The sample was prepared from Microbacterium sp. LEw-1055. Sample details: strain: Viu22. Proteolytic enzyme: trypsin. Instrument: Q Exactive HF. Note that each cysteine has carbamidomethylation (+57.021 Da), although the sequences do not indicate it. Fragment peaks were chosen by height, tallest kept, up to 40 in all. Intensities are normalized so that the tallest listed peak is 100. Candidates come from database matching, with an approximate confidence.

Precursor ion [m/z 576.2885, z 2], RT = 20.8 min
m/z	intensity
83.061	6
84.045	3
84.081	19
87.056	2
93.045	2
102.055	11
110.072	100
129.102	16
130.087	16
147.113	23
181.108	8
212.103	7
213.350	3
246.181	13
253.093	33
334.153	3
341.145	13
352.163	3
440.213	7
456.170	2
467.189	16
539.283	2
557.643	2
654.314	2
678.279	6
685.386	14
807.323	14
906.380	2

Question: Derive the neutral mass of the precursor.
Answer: Computed: 1150.562 Da. Method: (m/z − 1.00728) × 2.

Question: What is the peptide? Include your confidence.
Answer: HDVDPNEVVK (0.99)

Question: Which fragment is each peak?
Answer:
imm(E-H2O)	84.045
imm(K-NH3)	84.081
imm(N)	87.056
imm(E)	102.055
imm(H)	110.072
y1-H2O	129.102
y1-NH3	130.087
y1	147.113
int PN	212.103
y2	246.181
b2	253.093
b3-H2O	334.153
int PNE	341.145
b3	352.163
int PNEV	440.213
int DPNE	456.170
b4	467.189
int PNEVV	539.283
b6	678.279
y6	685.386
b7	807.323
b8	906.380

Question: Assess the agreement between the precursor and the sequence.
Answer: The expected m/z is 576.2882, making the error +0.5 ppm.

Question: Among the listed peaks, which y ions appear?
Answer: y1, y2 and y6.